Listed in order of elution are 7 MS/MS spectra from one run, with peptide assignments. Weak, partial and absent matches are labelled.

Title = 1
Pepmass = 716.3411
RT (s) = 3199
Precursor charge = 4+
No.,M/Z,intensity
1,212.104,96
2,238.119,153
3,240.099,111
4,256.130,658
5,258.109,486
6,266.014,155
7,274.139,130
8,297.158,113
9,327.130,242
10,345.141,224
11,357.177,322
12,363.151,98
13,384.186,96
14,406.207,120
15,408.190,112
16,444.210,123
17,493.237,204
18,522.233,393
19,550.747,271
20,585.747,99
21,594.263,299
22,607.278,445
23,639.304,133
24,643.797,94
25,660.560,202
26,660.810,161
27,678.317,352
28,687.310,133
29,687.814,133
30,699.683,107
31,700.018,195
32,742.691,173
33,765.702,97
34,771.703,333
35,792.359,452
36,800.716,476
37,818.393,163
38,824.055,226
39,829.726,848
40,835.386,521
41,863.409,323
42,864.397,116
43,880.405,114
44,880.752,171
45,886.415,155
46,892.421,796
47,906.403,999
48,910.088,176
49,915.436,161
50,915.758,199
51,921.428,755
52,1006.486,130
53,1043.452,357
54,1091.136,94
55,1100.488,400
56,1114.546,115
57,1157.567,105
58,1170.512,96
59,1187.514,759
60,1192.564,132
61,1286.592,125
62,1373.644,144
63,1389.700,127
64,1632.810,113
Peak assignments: 406.207 -> y4, 493.237 -> y5 +S, 607.278 -> y6 +N, 678.317 -> y7 +A, 792.359 -> y8 +N, 906.403 -> y9 +N, 1043.452 -> y10 +H, 522.233 -> y10++, 1100.488 -> y11 +G, 550.747 -> y11++, 1187.514 -> y12 +S, 594.263 -> y12++, 1286.592 -> y13 +V, 643.797 -> y13++, 687.310 -> y14++ +S, 835.386 -> y18++, 699.683 -> y22+++, 742.691 -> y23+++ +E, 771.703 -> y24+++ +S, 800.716 -> y25+++ +S, 829.726 -> y26+++ +S, 863.409 -> y27+++ +T, 892.421 -> y28+++ +S, 921.428 -> y29+++ +S, 274.139 -> b3 +VSS, 1192.564 -> b12, 238.119 -> y5-H2O++, 585.747 -> y12-NH3++, 256.130 -> b3-H2O, 357.177 -> b4-H2O, 444.210 -> b5-H2O, 297.158 -> internal PGAA, 363.151 -> internal SSTS, 384.186 -> internal PGAAS, 687.814 -> y14++ isotope, 700.018 -> y22+++ isotope
Candidate sequences:
1. VSSTSSSEASRLPGAASVSGHNNANSSGSR with an M+1 precursor (confident)
Mods: none
Elemental formula: C111H185N41O48

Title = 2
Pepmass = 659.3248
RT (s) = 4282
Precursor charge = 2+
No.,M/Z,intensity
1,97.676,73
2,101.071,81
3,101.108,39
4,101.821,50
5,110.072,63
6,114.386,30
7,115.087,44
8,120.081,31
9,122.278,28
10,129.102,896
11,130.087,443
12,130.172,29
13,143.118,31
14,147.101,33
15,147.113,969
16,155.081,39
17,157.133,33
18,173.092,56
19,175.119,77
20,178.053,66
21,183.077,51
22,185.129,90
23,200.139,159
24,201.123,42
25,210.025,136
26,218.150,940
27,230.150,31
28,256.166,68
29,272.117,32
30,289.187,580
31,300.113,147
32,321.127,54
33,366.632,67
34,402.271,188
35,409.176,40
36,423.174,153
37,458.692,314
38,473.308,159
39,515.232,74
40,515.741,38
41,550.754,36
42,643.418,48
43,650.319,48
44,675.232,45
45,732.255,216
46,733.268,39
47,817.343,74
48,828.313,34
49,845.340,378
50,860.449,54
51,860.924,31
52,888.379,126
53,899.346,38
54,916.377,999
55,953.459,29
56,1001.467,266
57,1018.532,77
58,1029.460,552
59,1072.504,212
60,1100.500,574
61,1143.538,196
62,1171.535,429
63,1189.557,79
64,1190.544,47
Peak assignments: 147.113 -> y1 +K, 218.150 -> y2 +A, 289.187 -> y3 +A, 402.271 -> y4 +L, 473.308 -> y5 +A, 643.418 -> y7 +GL, 1018.532 -> y11, 300.113 -> b2 +C(pyrocam)R, 675.232 -> b6, 732.255 -> b7 +G, 366.632 -> b7++, 845.340 -> b8 +L, 423.174 -> b8++, 916.377 -> b9 +A, 458.692 -> b9++, 1029.460 -> b10 +L, 515.232 -> b10++, 1100.500 -> b11 +A, 550.754 -> b11++, 1171.535 -> b12 +A, 129.102 -> y1-H2O, 130.087 -> y1-NH3, 200.139 -> y2-H2O, 201.123 -> y2-NH3, 828.313 -> b8-NH3, 899.346 -> b9-NH3, 272.117 -> a2, 817.343 -> a8, 888.379 -> a9, 1001.467 -> a10, 1072.504 -> a11, 1143.538 -> a12, 650.319 -> precursor-H2O++, 157.133 -> internal LA-CO, 185.129 -> internal LA, 256.166 -> internal ALA, 101.108 -> immonium K
Candidate sequences:
1. C(pyrocam)RGTGC(cam)GLALAAK (leaning)

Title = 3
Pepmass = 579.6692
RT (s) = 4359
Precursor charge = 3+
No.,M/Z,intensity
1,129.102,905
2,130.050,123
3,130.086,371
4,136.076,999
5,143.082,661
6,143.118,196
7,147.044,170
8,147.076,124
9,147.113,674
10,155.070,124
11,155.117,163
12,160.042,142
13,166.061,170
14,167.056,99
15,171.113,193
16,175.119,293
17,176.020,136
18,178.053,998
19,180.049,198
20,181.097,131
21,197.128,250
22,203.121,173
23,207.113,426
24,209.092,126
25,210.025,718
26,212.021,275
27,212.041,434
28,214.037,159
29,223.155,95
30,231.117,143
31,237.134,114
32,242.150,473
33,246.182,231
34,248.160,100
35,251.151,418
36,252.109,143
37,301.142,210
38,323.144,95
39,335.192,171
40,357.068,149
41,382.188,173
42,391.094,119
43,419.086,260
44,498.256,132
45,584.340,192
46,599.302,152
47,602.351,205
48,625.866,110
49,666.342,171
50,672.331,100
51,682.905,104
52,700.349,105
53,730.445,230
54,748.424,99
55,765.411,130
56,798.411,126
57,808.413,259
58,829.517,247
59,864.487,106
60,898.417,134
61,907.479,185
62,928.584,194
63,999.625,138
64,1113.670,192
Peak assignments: 147.113 -> y1 +K, 246.182 -> y2 +V, 602.351 -> y5 +NEL, 730.445 -> y6 +K, 829.517 -> y7 +V, 928.584 -> y8 +V, 999.625 -> y9 +A, 1113.670 -> y10 +N, 625.866 -> y11++ +H, 143.082 -> b2 +AA, 242.150 -> b3 +V, 808.413 -> b8, 907.479 -> b9 +V, 129.102 -> y1-H2O, 130.086 -> y1-NH3, 584.340 -> y5-H2O
Candidate sequences:
1. AAVMLHNAVVKNELVK with an M+1 precursor (confident)
Mods: none
Elemental formula: C77H134N22O21S

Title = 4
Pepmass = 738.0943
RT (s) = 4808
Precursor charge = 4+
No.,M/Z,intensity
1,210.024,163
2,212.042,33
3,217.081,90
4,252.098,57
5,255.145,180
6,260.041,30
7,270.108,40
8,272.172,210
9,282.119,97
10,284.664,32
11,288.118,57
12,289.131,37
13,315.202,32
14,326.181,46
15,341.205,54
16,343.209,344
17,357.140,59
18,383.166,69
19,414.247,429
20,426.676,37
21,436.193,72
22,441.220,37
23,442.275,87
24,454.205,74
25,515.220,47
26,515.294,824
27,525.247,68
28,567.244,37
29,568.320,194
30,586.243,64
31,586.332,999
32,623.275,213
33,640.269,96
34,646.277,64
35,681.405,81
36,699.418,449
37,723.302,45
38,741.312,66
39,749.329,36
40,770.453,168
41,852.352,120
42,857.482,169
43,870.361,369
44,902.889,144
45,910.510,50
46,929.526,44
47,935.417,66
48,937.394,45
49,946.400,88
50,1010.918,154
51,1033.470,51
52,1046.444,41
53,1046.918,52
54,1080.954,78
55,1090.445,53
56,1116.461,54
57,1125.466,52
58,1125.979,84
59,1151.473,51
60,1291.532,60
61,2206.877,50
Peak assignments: 272.172 -> y2 +PR, 343.209 -> y3 +A, 414.247 -> y4 +A, 515.294 -> y5 +T, 586.332 -> y6 +A, 699.418 -> y7 +L, 770.453 -> y8 +A, 857.482 -> y9 +S, 282.119 -> b3 +SGH, 383.166 -> b4 +T, 454.205 -> b5 +A, 525.247 -> b6 +A, 640.269 -> b7 +D, 741.312 -> b8 +T, 870.361 -> b9 +E, 902.889 -> b18++, 946.400 -> b19++ +S, 1010.918 -> b20++ +E, 1046.444 -> b21++ +A, 1125.466 -> b23++ +SA, 255.145 -> y2-NH3, 326.181 -> y3-NH3, 568.320 -> y6-H2O, 284.664 -> y6-H2O++, 681.405 -> y7-H2O, 341.205 -> y7-H2O++, 910.510 -> y10-H2O, 436.193 -> b5-H2O, 723.302 -> b8-H2O, 852.352 -> b9-H2O, 426.676 -> b9-H2O++, 937.394 -> b19-H2O++, 1080.954 -> b22-H2O++, 1116.461 -> b23-H2O++, 217.081 -> internal DT, 270.108 -> internal ADT-H2O, 288.118 -> internal ADT
Candidate sequences:
1. SGHTAADTEPPLHSC(cam)GGESEASALATAAPR with an M+1 precursor (confident)
Mods: carbamidomethylation on C15
Elemental formula: C120H190N38O47S

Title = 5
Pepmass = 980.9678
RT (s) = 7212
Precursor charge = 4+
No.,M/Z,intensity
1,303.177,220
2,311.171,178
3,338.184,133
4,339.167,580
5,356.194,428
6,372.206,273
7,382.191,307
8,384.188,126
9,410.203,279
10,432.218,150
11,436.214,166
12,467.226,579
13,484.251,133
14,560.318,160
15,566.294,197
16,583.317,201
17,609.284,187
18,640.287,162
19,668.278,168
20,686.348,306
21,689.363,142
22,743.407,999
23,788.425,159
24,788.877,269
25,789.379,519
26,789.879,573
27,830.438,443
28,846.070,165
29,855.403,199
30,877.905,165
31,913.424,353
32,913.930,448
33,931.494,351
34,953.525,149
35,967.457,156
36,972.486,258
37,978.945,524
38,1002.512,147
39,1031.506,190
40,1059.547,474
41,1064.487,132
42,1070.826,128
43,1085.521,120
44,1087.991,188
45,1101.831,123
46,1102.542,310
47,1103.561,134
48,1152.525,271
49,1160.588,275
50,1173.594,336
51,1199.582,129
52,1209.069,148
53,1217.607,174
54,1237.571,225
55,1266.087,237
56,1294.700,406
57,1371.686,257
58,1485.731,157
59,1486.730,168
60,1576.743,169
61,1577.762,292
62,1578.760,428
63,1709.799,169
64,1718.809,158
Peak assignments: 436.214 -> y4, 743.407 -> y7 +PPL, 372.206 -> y7++, 830.438 -> y8 +S, 931.494 -> y9 +T, 1002.512 -> y10 +A, 1059.547 -> y11 +G, 1160.588 -> y12 +T, 1217.607 -> y13 +G, 1085.521 -> b11, 877.905 -> b16++, 913.424 -> b17++ +A, 609.284 -> b17+++, 978.945 -> b18++ +M, 1087.991 -> b20++ +FA, 1152.525 -> b21++ +E, 1209.069 -> b22++ +L, 1237.571 -> b23++ +G, 1266.087 -> b24++ +G, 1199.582 -> y13-H2O, 972.486 -> y21-H2O++, 913.930 -> b17++ isotope
Candidate sequences:
1. RAAAMGAQQEAHFEQQAMFAELGGP(ox)GGTGATSPPLSSSR with an M+3 precursor (leaning)
2. RAAAMGAQQEAHFEQQAM(ox)FAELGGPGGTGATSPPLSSSR with an M+3 precursor (doubtful)
The site of the modification is ambiguous.

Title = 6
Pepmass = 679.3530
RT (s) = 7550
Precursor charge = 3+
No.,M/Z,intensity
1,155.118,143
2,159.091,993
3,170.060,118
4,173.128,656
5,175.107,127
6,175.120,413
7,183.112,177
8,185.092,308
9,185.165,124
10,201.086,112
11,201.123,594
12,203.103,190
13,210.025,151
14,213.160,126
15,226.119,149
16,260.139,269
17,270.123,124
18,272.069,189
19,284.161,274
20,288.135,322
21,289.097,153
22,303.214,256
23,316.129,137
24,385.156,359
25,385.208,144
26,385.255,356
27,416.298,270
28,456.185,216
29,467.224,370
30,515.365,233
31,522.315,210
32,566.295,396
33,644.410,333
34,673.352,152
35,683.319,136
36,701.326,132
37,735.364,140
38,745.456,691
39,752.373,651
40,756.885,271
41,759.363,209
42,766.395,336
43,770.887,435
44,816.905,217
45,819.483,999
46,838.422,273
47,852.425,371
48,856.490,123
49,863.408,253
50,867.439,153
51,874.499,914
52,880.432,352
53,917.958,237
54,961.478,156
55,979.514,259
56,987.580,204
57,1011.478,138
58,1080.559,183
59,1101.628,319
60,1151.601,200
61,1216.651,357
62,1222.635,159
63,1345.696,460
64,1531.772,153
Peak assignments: 303.214 -> y2 +RK, 416.298 -> y3 +L, 515.365 -> y4 +V, 644.410 -> y5 +E, 745.456 -> y6 +T, 874.499 -> y7 +E, 987.580 -> y8 +I, 1101.628 -> y9 +N, 1216.651 -> y10 +D, 1345.696 -> y11 +E, 673.352 -> y11++, 1531.772 -> y12 +W, 766.395 -> y12++, 867.439 -> y14++ +TT, 917.958 -> y15++ +T, 961.478 -> y16++ +S, 201.123 -> b2 +LS, 856.490 -> y7-H2O, 183.112 -> b2-H2O, 284.161 -> b3-H2O, 385.208 -> b4-H2O, 173.128 -> a2, 175.107 -> internal TT-CO, 185.092 -> internal TT-H2O, 185.165 -> internal VL-CO, 203.103 -> internal TT, 213.160 -> internal VL, 260.139 -> internal TW-CO, 270.123 -> internal TW-H2O, 288.135 -> internal TW, 316.129 -> internal WE, 159.091 -> immonium W
Candidate sequences:
1. LSTTTWEDNIETEVLRK with an M+1 precursor (confident)
Mods: none
Elemental formula: C88H143N23O32

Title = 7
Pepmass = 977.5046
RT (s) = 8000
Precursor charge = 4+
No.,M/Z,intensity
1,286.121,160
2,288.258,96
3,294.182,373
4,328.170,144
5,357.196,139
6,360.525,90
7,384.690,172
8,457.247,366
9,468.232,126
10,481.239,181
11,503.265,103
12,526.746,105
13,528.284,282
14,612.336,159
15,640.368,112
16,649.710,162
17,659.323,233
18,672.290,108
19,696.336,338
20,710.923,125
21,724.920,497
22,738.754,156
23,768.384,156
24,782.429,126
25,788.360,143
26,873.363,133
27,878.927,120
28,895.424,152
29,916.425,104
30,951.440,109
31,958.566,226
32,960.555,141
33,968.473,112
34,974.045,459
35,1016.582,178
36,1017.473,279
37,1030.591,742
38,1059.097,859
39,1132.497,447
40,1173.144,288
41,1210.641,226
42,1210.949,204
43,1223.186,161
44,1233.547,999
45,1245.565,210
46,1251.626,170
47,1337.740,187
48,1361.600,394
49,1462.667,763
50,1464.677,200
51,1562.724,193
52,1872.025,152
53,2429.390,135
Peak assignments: 294.182 -> y2 +FK, 457.247 -> y3 +Y, 528.284 -> y4 +A, 659.323 -> y5 +M, 788.360 -> y6 +E, 916.425 -> y7 +Q, 1017.473 -> y8 +T, 1132.497 -> y9 +D, 1233.547 -> y10 +T, 1361.600 -> y11 +Q, 1462.667 -> y12 +T, 895.424 -> y15++ +PMV, 768.384 -> b7, 384.690 -> b7++, 724.920 -> b13++, 974.045 -> b18++, 649.710 -> b18+++, 1030.591 -> b19++ +L, 1059.097 -> b20++ +G, 738.754 -> b21+++ +P, 1173.144 -> b22++ +M, 782.429 -> b22+++, 672.290 -> y11-H2O++, 286.121 -> internal GPM, 328.170 -> internal PMV, 612.336 -> internal PSNSLL
Candidate sequences:
1. RRPGEGDIKLNVIPSNSLLGPMVTQTDTQEMAYFK with an M+1 precursor (confident)
Mods: none
Elemental formula: C170H277N47O54S2

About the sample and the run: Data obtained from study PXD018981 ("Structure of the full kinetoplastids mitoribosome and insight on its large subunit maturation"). Species listed for the study: Leishmania tarentolae and Trypanosoma cruzi cruzi. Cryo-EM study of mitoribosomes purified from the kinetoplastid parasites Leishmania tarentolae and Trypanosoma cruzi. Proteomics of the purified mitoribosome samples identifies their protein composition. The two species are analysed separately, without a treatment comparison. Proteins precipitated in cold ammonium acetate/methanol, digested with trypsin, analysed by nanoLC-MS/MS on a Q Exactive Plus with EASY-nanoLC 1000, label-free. Enzyme: trypsin. Fragmented by HCD.